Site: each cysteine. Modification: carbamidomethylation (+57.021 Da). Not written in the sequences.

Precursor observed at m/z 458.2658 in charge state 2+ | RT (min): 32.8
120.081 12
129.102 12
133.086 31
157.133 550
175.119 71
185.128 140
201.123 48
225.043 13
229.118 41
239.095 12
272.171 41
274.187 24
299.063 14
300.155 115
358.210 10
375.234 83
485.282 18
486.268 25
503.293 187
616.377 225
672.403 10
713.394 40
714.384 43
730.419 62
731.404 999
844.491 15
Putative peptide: AIN[+0.9840]LQTVR
Confidence: very high
Mods: deamidation on N3; Calculated mass: 914.5185 Da; Precursor error: -1.6 ppm; Share of listed intensity explained: 93%; Species: Homo sapiens; Stretches of unproven order: none
Annotated peaks:
y6+ 731.404
a2+ 157.133
y5+ 616.377
y4+ 503.293
b2+ 185.128
b3+ 300.155
y3+ 375.234
y1+ 175.119
internal-TV 201.123
y6-NH3+ 714.384
internal-IN[+0.9840] 229.118
y6-H2O+ 713.394
y4-NH3+ 486.268
y2+ 274.187
y4-H2O+ 485.282
y7+ 844.491
y3-NH3+ 358.210

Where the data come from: Taxonomy: Homo sapiens. Proteins were cut into peptides with trypsin. For these spectra the fragmentation method was HCD.